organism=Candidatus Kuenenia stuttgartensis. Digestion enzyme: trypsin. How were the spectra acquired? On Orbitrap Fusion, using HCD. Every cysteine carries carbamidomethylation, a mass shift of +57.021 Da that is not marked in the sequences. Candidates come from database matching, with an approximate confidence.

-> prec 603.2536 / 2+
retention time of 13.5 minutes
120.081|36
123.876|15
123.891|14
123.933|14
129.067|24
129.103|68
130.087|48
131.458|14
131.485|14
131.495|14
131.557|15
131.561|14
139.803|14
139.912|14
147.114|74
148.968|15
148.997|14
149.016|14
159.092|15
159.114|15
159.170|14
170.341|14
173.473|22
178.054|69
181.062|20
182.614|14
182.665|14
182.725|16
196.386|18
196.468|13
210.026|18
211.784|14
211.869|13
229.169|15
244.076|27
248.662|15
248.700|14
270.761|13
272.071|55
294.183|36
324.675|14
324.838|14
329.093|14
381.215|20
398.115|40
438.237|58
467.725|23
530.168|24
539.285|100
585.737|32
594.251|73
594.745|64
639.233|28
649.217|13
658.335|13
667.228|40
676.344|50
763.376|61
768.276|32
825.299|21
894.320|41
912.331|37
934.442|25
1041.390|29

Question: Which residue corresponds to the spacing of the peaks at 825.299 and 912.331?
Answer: The gap amounts to 87.032; the matching residue is serine (S) at residue mass 87.032.

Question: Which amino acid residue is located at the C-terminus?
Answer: The residue is lysine (K).

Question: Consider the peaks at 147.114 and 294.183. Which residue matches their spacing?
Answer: A difference of 147.069 is observed; it matches phenylalanine (F), residue mass 147.068.

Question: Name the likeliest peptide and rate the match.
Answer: (pyro)-QCGNSHTGSFK [almost certain]

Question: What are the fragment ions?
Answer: 120.08 imm. F, 129.10 y_1-H2O, 130.09 y_1-NH3, 147.11 y_1, 244.08 a_2, 272.07 b_2, 294.18 y_2, 329.09 b_3, 381.22 y_3, 438.24 y_4, 467.73 y_9^2, 530.17 b_5, 539.29 y_5, 594.25 precursor-H2O^2, 594.75 precursor-NH3^2, 639.23 a_6, 649.22 b_6-H2O, 658.34 y_6-H2O, 667.23 b_6, 676.34 y_6, 763.38 y_7, 768.28 b_7, 825.30 b_8, 894.32 b_9-H2O, 912.33 b_9, 934.44 y_9, 1041.39 b_10-H2O

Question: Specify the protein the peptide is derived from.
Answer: Threonine synthase (KsCSTR_15440, Q1Q1K9, Kuenenia stuttgartiensis), residues 114 to 124.